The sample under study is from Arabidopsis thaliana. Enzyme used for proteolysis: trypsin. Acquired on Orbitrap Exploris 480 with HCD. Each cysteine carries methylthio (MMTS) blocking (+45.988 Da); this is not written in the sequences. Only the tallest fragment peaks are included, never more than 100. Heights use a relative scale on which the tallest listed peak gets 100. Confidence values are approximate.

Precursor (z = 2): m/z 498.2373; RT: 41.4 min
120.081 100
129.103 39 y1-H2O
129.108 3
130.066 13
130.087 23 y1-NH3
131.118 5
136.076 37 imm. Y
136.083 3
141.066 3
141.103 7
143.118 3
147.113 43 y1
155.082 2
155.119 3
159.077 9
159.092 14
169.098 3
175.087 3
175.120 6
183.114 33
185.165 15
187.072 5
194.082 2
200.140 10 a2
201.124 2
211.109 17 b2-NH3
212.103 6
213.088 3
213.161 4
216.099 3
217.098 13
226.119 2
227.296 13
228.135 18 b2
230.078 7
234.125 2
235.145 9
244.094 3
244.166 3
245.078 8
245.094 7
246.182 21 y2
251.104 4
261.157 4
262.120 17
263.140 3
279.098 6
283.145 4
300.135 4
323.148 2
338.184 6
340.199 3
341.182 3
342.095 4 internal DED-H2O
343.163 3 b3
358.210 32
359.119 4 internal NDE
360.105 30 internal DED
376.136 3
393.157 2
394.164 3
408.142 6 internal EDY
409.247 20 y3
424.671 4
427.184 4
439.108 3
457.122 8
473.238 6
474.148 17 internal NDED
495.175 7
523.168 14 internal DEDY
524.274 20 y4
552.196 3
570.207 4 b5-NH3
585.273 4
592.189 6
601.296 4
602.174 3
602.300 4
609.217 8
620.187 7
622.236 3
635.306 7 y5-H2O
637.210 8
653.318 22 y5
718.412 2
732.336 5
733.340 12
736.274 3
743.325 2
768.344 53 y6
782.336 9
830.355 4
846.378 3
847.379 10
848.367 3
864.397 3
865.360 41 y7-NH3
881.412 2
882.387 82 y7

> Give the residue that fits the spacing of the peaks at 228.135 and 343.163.
gap=115.028; residue=aspartate (D); residue mass=115.027

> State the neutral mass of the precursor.
With 1.00728 as the proton mass, (m/z − 1.00728) × 2 = 994.460 Da.

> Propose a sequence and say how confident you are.
LNDEDYVK 0.99

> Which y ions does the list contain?
y1, y2, y3, y4, y5, y6 and y7.

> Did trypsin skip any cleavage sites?
No, none.

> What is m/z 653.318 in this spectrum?
The ion observed at m/z 653.318 is y5. It represents the last 5 residues (EDYVK), charge 1+.